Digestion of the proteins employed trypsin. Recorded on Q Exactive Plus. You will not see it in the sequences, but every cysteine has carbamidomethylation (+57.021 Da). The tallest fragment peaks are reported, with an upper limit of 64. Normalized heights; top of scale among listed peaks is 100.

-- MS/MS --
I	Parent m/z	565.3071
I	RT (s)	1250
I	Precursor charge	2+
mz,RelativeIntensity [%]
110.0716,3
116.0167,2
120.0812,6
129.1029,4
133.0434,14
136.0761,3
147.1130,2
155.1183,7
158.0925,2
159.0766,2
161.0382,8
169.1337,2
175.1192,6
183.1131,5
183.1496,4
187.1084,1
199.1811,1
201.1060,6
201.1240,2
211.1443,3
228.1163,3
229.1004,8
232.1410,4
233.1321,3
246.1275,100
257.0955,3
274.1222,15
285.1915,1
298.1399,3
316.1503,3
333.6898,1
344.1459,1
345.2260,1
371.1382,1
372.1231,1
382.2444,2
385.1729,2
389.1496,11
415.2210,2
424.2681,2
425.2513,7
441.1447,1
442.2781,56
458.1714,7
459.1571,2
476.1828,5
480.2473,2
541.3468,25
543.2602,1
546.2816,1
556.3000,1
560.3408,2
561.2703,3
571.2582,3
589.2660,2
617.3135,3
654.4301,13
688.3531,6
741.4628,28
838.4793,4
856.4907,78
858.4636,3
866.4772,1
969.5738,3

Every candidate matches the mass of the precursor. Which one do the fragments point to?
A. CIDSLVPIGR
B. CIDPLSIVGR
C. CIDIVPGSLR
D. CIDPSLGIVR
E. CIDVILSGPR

Option A. Matched b and y fragment ions: 13 for A, 7 for B, 6 for C, 6 for D and 6 for E.

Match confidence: high
Explained peaks: 133.0434 -> a1+, 158.0925 -> y1-NH3+, 175.1192 -> y1+, 183.1131 -> internal SL-H2O, 183.1496 -> internal PI-CO, 201.1240 -> internal SL, 211.1443 -> internal PI, 232.1410 -> y2+, 246.1275 -> a2+, 274.1222 -> b2+, 298.1399 -> internal IDS-H2O, 316.1503 -> internal IDS, 345.2260 -> y3+, 371.1382 -> b3-H2O+, 389.1496 -> b3+, 415.2210 -> internal DSLV, 424.2681 -> y4-H2O+, 425.2513 -> y4-NH3+, 442.2781 -> y4+, 458.1714 -> b4-H2O+, 476.1828 -> b4+, 541.3468 -> y5+, 556.3000 -> p-H2O++, 561.2703 -> a5+, 571.2582 -> b5-H2O+, 589.2660 -> b5+, 654.4301 -> y6+, 741.4628 -> y7+, 838.4793 -> y8-H2O+, 856.4907 -> y8+, 969.5738 -> y9+